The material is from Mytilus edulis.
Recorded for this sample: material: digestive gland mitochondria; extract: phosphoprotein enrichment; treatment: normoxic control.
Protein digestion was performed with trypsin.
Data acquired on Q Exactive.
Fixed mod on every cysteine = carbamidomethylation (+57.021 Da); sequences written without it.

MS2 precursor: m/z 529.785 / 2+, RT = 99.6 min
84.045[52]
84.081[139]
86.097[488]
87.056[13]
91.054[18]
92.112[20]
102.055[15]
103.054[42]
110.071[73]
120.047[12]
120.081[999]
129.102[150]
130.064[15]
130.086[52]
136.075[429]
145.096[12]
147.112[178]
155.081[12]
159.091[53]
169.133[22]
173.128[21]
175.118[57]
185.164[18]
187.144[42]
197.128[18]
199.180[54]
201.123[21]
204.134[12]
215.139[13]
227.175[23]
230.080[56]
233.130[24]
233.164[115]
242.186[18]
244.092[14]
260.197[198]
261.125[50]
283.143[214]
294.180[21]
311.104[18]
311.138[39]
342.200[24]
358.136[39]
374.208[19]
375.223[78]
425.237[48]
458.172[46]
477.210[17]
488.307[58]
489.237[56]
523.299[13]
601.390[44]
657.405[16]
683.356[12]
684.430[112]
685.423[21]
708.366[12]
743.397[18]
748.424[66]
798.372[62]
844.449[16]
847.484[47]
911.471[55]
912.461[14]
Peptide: FYM[Oxidation]ILDLK
Reliability: confident, 99%
PTMs: oxidation on M3
Theoretical neutral mass: 1057.5518 Da
Intensity explained: 76%
Bond coverage: 6 of 7
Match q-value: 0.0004
From protein: CLIC2 (MEDL_40750, A0A8S3T1F6)
Neutral mass: 1057.555 Da
Residues the ladder does not order: F1-Y2
Interpreted peaks: 120.081 (immonium F), 86.097 (immonium L/I), 136.075 (immonium Y), 283.143 (a(2)), 260.197 (y(2)), 147.112 (y(1)), 129.102 (y(1)-H2O), 84.081 (immonium K-NH3), 684.430 (y(6)-CH4SO), 375.223 (y(3)), 748.424 (y(6)), 488.307 (y(4)), 489.237 (internal M[Oxidation]ILD), 199.180 (internal IL-CO), 130.086 (y(1)-NH3), 261.125 (internal M[Oxidation]I), 458.172 (b(3)), 601.390 (y(5)), 311.138 (b(2)), 233.130 (internal M[Oxidation]I-CO), 342.200 (internal ILD), 227.175 (internal IL), 374.208 (internal M[Oxidation]IL), 242.186 (y(2)-H2O), 311.104 (internal YM[Oxidation]), 912.461 (b(7))